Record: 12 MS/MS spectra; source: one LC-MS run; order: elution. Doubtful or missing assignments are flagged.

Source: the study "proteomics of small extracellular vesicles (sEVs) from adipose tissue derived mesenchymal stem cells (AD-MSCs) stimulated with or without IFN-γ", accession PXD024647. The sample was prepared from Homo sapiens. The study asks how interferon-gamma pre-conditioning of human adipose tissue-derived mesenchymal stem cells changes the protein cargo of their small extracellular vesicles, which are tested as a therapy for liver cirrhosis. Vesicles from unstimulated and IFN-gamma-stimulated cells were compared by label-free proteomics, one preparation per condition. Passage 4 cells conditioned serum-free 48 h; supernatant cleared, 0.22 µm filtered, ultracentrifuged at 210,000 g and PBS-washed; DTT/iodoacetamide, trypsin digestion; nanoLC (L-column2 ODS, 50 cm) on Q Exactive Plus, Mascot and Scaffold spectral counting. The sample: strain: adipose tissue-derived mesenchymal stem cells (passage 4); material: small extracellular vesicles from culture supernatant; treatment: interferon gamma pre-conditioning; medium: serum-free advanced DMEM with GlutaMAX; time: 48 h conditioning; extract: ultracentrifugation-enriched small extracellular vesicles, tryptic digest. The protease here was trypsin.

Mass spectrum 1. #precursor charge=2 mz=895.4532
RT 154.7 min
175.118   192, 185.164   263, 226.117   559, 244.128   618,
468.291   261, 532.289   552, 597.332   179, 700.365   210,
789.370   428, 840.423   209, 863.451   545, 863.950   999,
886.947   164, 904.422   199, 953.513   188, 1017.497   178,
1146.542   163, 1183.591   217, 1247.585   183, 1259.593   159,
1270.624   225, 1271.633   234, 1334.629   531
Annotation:
y(1)+ 175.118
a(2)+ 185.164
y(4)-CH4SO+ 468.291
y(4)+ 532.289
y(5)-CH4SO+ 597.332
y(13)++ 789.370
y(7)-CH4SO+ 840.423
parent-CH4SO++ 863.451
parent-CH4SO++ 13C 863.950
parent-NH3++ 886.947
y(7)+ 904.422
y(8)+ 1017.497
y(9)+ 1146.542
y(10)-CH4SO+ 1183.591
y(10)+ 1247.585
y(11)-CH4SO+ 1270.624
y(11)-CH4SO+ 13C 1271.633
y(11)+ 1334.629
Hits:
1. LVDKSTELNEEPLM[Oxidation]R: 0.55
2. LVDKSTELNEEP[Oxidation]LMR: 0.15
Same sequence; the site is what is uncertain.

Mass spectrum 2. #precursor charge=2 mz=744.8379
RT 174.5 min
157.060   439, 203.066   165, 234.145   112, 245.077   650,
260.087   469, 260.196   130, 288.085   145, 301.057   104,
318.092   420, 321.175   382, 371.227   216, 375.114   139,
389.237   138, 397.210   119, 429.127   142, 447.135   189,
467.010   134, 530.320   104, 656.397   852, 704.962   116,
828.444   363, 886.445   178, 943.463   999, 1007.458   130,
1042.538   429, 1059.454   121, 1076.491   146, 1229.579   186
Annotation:
b(2)+ 203.066
int. DE 245.077
y(2)+ 260.196
b(3)+ 318.092
y(3)-H2O+ 371.227
y(3)+ 389.237
int. PAVE 397.210
b(4)-H2O+ 429.127
b(4)+ 447.135
y(6)+ 656.397
y(7)+ 828.444
y(8)+ 943.463
y(9)+ 1042.538
Hits:
1. SDDEVDD[Carbamidomethyl]PAVELK: 0.75

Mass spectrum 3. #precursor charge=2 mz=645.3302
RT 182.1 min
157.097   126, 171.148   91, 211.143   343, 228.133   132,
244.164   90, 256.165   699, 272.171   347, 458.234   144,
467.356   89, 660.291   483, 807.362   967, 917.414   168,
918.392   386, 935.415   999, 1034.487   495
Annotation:
b(2)+ 157.097
int. VQ 228.133
b(3)+ 256.165
y(2)+ 272.171
y(3)+ 458.234
y(5)+ 660.291
y(6)+ 807.362
y(7)-H2O+ 917.414
y(7)-NH3+ 918.392
y(7)+ 935.415
y(8)+ 1034.487
Hits:
1. VGVVQFSDE[Carbamidomethyl]PR: 0.70

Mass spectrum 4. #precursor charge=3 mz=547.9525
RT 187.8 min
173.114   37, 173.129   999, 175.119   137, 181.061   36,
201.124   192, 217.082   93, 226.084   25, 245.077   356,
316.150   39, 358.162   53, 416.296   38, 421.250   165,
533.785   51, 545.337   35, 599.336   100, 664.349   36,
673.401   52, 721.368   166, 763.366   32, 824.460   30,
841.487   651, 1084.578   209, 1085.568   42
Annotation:
a(2)+ 173.129
y(1)+ 175.119
b(2)+ 201.124
int. DE-CO 217.082
int. DE 245.077
b(3)+ 316.150
int. LDE 358.162
y(3)+ 416.296
y(7)++ 421.250
y(9)-H2O++ 533.785
y(4)+ 545.337
y(10)++ 599.336
y(5)+ 673.401
y(12)++ 721.368
y(7)-NH3+ 824.460
y(7)+ 841.487
y(9)+ 1084.578
Hits:
1. SLDEIS[Formyl]QPAQELKR: 0.90
Monoisotopic mass: 1640.8370 Da
Share of listed intensity explained: 94%
Bond coverage: 9 of 13
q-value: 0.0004
From protein: Collagen alpha-3(VI) chain (COL6A3, P12111)
Organism: Homo sapiens

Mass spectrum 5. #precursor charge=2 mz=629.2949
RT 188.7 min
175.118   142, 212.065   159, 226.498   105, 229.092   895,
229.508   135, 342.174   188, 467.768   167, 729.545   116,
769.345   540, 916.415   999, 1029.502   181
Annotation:
y(1)+ 175.118
b(2)-NH3+ 212.065
b(2)+ 229.092
b(3)+ 342.174
y(7)+ 769.345
y(8)+ 916.415
y(9)+ 1029.502
Hits:
1. NNLFTS[Formyl]SAGYR: 0.15
2. NNLFTSS[Formyl]AGYR: 0.15
3. NNLFT[Formyl]SSAGYR: 0.10
Same sequence; the site is what is uncertain.

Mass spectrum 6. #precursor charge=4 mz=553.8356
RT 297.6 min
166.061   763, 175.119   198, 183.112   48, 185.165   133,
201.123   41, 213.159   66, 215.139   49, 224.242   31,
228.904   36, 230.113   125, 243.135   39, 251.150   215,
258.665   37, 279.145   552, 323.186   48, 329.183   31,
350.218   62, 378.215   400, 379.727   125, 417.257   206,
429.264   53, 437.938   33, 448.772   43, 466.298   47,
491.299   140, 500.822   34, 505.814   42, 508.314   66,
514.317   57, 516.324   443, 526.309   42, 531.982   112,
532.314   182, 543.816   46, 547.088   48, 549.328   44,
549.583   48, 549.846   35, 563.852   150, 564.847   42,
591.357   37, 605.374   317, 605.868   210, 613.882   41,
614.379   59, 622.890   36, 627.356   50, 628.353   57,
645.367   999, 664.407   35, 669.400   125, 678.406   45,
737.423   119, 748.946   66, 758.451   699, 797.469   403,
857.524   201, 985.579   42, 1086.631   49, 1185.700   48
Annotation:
b(1)+ 166.061
y(1)+ 175.119
int. VT-H2O 183.112
int. IV-CO 185.165
int. VT 201.123
int. IV 213.159
int. TI 215.139
int. TQ 230.113
int. IE 243.135
a(2)+ 251.150
y(4)++ 258.665
b(2)+ 279.145
y(5)++ 323.186
int. VTQ 329.183
a(3)+ 350.218
b(3)+ 378.215
y(6)++ 379.727
y(3)+ 417.257
y(7)++ 429.264
b(8)-H2O++ 448.772
b(4)+ 491.299
int. PPTIV 508.314
b(9)++ 514.317
y(4)+ 516.324
y(14)+++ 531.982
y(14)+++ 13C 532.314
y(9)++ 543.816
parent-H2O++++ 549.328
parent-NH3++++ 549.583
b(10)++ 563.852
b(11)-H2O++ 605.374
b(11)-NH3++ 605.868
b(11)++ 614.379
y(5)-H2O+ 627.356
y(5)+ 645.367
b(12)-H2O++ 669.400
b(12)++ 678.406
y(13)++ 748.946
y(6)+ 758.451
y(14)++ 797.469
y(7)+ 857.524
y(8)+ 985.579
y(9)+ 1086.631
y(10)+ 1185.700
Hits:
1. [Formyl]-HIVLKPPTIVTQVIEVNKR: 0.90
Monoisotopic mass: 2211.3103 Da
Share of listed intensity explained: 92%
Bond coverage: 15 of 18
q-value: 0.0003
From protein: Collagen alpha-3(VI) chain (COL6A3, P12111)
Organism: Homo sapiens

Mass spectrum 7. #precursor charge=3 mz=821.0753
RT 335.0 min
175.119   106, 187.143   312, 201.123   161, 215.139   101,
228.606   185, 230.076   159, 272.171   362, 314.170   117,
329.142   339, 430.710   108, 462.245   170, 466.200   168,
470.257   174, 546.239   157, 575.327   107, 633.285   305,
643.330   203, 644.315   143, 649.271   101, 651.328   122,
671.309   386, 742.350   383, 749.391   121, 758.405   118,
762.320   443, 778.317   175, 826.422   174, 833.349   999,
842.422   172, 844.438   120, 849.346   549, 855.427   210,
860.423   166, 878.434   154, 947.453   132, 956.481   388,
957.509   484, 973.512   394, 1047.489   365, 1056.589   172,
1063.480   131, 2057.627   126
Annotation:
y(1)+ 175.119
int. LT-CO 187.143
int. LS 201.123
int. LT 215.139
int. ND 230.076
y(2)+ 272.171
int. DVV 314.170
b(2)-H2O+ 329.142
b(7)++ 430.710
y(4)+ 546.239
y(5)+ 633.285
b(11)++ 651.328
b(13)-H2O++ 749.391
b(13)++ 758.405
y(6)+ 762.320
y(7)+ 833.349
b(7)-H2O+ 842.422
b(7)+ 860.423
b(8)-NH3+ 956.481
b(8)+ 973.512
y(9)+ 1047.489
Hits:
1. [Carbamyl]-M[Oxidation]RDVVLSIVNDLTIAESNC[Carbamidomethyl]PR: 0.65

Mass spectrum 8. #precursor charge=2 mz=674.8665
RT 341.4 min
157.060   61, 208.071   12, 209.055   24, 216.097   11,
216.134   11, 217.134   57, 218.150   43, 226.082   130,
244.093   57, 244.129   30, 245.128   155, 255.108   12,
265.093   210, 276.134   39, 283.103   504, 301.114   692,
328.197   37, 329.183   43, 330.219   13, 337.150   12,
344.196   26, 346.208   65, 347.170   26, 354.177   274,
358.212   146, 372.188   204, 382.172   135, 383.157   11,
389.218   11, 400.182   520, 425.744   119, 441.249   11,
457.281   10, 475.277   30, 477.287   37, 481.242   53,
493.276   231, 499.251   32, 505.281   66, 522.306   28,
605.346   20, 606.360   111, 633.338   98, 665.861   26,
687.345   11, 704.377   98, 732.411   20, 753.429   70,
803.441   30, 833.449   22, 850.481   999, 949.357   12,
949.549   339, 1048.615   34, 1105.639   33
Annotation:
b(1)+ 157.060
a(2)+ 216.097
int. PF-CO 217.134
y(2)+ 218.150
b(2)-H2O+ 226.082
b(2)+ 244.093
int. SGV 244.129
int. PF 245.128
int. FQ 276.134
b(3)-H2O+ 283.103
b(3)+ 301.114
y(3)-H2O+ 328.197
y(3)-NH3+ 329.183
int. VPF 344.196
y(3)+ 346.208
int. FQA 347.170
int. PFI 358.212
a(4)+ 372.188
b(4)-H2O+ 382.172
b(4)-NH3+ 383.157
int. IFQ 389.218
b(4)+ 400.182
y(7)++ 425.744
int. VPFI 457.281
y(8)++ 475.277
b(5)-H2O+ 481.242
y(4)+ 493.276
b(5)+ 499.251
int. PFIF 505.281
y(5)+ 606.360
int. PFIFQ 633.338
parent-H2O++ 665.861
int. PFIFQA 704.377
y(6)+ 753.429
y(7)-NH3+ 833.449
y(7)+ 850.481
y(8)+ 949.549
y(9)+ 1048.615
y(10)+ 1105.639
Hits:
1. [Formyl]-QSGVVPFIFQAK: 0.90
Monoisotopic mass: 1347.7187 Da
Share of listed intensity explained: 88%
Bond coverage: 10 of 11
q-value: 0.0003
From protein: Collagen alpha-3(VI) chain (COL6A3, P12111)
Organism: Homo sapiens

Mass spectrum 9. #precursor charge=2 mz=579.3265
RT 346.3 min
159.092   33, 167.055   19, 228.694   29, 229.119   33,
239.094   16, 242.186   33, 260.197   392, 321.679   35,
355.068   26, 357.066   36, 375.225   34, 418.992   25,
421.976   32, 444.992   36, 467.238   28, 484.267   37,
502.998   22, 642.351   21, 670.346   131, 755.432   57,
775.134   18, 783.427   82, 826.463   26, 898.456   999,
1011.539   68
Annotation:
imm W 159.092
int. LD 229.119
y(2)-H2O+ 242.186
y(2)+ 260.197
y(3)+ 375.225
b(3)-NH3+ 467.238
b(3)+ 484.267
a(4)+ 642.351
b(4)+ 670.346
a(5)+ 755.432
b(5)+ 783.427
b(6)+ 898.456
b(7)+ 1011.539
Hits:
1. [Formyl]-RLWWLDLK: 0.75

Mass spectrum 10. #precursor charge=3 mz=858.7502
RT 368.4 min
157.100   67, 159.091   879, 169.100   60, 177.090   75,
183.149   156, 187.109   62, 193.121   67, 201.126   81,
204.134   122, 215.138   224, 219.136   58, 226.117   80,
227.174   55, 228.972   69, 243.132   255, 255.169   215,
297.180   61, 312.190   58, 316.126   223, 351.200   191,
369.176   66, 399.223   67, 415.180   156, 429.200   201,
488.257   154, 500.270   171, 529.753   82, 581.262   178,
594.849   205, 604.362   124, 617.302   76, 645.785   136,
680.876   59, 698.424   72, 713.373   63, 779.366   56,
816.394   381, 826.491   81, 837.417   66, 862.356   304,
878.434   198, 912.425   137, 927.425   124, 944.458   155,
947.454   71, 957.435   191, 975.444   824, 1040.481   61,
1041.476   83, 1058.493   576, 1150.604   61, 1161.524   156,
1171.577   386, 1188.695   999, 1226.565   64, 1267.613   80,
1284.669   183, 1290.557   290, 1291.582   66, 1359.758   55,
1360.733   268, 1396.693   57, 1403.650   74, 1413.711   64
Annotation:
imm W 159.091
y(2)-NH3+ 187.109
y(2)+ 204.134
int. EL-CO 215.138
int. LI 227.174
int. EL 243.132
int. WE 316.126
y(3)+ 351.200
y(4)+ 488.257
y(9)++ 529.753
b(10)++ 581.262
y(5)+ 617.302
b(11)++ 645.785
y(7)+ 816.394
parent-CH4SO+++ 837.417
b(8)+ 862.356
y(8)-NH3+ 927.425
y(8)+ 944.458
b(9)-H2O+ 957.435
b(9)+ 975.444
y(9)-H2O+ 1040.481
y(9)-NH3+ 1041.476
y(9)+ 1058.493
b(10)+ 1161.524
y(10)+ 1171.577
b(11)-CH4SO+ 1226.565
y(11)+ 1284.669
b(11)+ 1290.557
y(12)-NH3+ 1396.693
b(12)+ 1403.650
y(12)+ 1413.711
Hits:
1. S[Formyl]M[Oxidation]GGKEDLIWELLNQAQEHFGK: 0.45
2. [Formyl]-SM[Oxidation]GGKEDLIWELLNQAQEHFGK: 0.25
Same sequence; the site is what is uncertain.

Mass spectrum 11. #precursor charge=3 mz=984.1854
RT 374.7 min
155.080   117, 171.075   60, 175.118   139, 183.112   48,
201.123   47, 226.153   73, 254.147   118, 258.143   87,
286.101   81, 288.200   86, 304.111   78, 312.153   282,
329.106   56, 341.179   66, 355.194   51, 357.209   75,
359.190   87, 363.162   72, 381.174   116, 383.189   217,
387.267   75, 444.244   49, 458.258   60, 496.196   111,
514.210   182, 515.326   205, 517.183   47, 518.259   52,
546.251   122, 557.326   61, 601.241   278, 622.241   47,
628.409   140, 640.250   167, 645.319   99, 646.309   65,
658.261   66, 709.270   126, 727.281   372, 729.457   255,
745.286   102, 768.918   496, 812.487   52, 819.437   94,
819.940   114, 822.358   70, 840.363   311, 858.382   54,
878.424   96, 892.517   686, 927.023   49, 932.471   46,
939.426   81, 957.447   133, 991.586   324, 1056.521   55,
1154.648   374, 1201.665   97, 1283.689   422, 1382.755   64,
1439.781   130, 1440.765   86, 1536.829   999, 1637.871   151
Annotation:
int. PG 155.080
int. T[Dehydrated]S 171.075
y(1)+ 175.118
int. VT[Dehydrated] 183.112
a(2)+ 201.123
int. PGV 254.147
int. GSI 258.143
int. T[Dehydrated]SD 286.101
y(2)+ 288.200
b(3)+ 312.153
int. TPGV 355.194
int. GSIV 357.209
int. SGLT 359.190
b(4)-H2O+ 381.174
int. PGVE 383.189
y(3)+ 387.267
b(5)-H2O+ 496.196
b(5)+ 514.210
y(4)+ 515.326
int. PGVEY 546.251
b(6)+ 601.241
y(5)+ 628.409
b(7)-H2O+ 640.250
int. PGVEYV 645.319
b(7)+ 658.261
b(8)-H2O+ 727.281
y(6)+ 729.457
y(13)++ 768.918
y(14)++ 819.437
y(14)++ 13C 819.940
b(9)-H2O+ 840.363
b(9)+ 858.382
y(7)+ 892.517
b(10)-H2O+ 939.426
b(10)+ 957.447
y(8)+ 991.586
b(11)+ 1056.521
y(9)+ 1154.648
y(10)+ 1283.689
y(11)+ 1382.755
y(12)+ 1439.781
y(13)+ 1536.829
y(14)+ 1637.871
Hits:
1. EVT[Dehydrated]SDSGSIVVSGLTPGVEYVYTIQVLR: 0.45
2. EVTS[Dehydrated]DSGSIVVSGLTPGVEYVYTIQVLR: 0.20
3. E[Dehydrated]VTSDSGSIVVSGLTPGVEYVYTIQVLR: 0.15
4. EVTSD[Dehydrated]SGSIVVSGLTPGVEYVYTIQVLR: 0.10
Same sequence; the site is what is uncertain.
From protein: Fibronectin (FN1, P02751)
Organism: Homo sapiens

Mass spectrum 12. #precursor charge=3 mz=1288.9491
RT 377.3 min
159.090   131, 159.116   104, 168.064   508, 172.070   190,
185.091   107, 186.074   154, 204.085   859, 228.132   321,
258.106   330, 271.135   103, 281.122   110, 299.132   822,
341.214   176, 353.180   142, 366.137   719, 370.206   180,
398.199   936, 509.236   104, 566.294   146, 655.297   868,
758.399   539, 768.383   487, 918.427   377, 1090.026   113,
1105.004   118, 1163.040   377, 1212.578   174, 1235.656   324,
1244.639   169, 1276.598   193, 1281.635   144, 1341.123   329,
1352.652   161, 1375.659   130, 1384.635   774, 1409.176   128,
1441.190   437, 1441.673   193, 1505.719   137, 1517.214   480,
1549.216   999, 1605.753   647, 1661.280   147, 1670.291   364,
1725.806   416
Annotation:
int. GN 172.070
b(2)+ 185.091
int. VQ 228.132
int. QE 258.106
a(3)+ 271.135
b(3)-H2O+ 281.122
b(3)+ 299.132
int. QVL 341.214
a(4)+ 370.206
b(4)+ 398.199
b(5)-NH3+ 509.236
b(6)+ 655.297
y(8)+ 758.399
b(7)+ 768.383
y(9)+ 918.427
y(21)++ 1163.040
y(22)++ 1212.578
y(23)++ 1276.598
y(24)++ 1341.123
y(25)++ 1384.635
y(26)-CH4SO++ 1409.176
y(26)++ 1441.190
b(13)+ 1441.673
y(27)++ 1505.719
y(28)-CH4SO++ 1517.214
y(28)++ 1549.216
y(29)++ 1605.753
y(30)-H2O++ 1661.280
y(30)++ 1670.291
y(31)-NH3++ 1725.806
Hits:
1. [Formyl]-VGNVQELSELSEQVLETLHDAM[Oxidation]HETLC[Carbamidomethyl]PGVTDAAK: 0.25